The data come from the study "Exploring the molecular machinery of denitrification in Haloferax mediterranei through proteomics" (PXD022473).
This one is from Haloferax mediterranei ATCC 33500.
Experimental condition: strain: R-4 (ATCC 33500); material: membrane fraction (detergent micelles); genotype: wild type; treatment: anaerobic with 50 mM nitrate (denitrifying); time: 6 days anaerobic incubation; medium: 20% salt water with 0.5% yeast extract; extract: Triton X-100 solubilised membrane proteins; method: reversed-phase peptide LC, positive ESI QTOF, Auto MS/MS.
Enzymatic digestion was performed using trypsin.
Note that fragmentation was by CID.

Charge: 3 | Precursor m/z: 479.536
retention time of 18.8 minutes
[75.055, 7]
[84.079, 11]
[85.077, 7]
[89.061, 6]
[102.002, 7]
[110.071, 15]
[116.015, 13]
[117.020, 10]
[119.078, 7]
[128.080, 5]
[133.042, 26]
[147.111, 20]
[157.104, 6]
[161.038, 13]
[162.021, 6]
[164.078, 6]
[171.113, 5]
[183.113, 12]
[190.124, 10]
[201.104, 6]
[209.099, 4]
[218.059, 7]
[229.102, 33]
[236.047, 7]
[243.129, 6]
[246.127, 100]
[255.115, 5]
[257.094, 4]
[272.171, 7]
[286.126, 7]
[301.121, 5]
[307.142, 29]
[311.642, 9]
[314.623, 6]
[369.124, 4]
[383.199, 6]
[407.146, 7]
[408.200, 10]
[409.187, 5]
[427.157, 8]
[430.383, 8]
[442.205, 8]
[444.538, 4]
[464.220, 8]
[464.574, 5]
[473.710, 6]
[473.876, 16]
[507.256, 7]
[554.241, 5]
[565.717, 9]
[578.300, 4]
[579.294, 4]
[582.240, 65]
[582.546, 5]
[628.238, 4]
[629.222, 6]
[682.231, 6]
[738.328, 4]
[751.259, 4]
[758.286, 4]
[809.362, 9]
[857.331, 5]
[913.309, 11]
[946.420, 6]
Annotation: 246.127 is a2 | 582.240 is y10++ | 307.142 is y2 | 133.042 is a1 | 147.111 is y1 | 110.071 is imm. H | 84.079 is imm. K-NH3 | 809.362 is y7 | 218.059 is internal GC(cam) | 507.256 is y4 | 314.623 is b5++ | 946.420 is y8 | 473.710 is y8++ | 171.113 is internal IG | 738.328 is y6 | 628.238 is b5 | 578.300 is y5
Peptide call: C(cam)IGC(cam)HAC(cam)AVTC(cam)K, probability 99%
Mods: carbamidomethylation on C1, carbamidomethylation on C4, carbamidomethylation on C7 and carbamidomethylation on C11 | Theoretical neutral mass: 1435.5829 Da | Bonds covered: 8 of 11 | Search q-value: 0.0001 | Protein match: 4Fe-4S dicluster domain-containing protein (hmoA, I3R6N9) | Location: 13-24 | Taxon: Haloferax mediterranei | Residues whose order the peaks leave open: C1-I2, G3-C4, V9-T10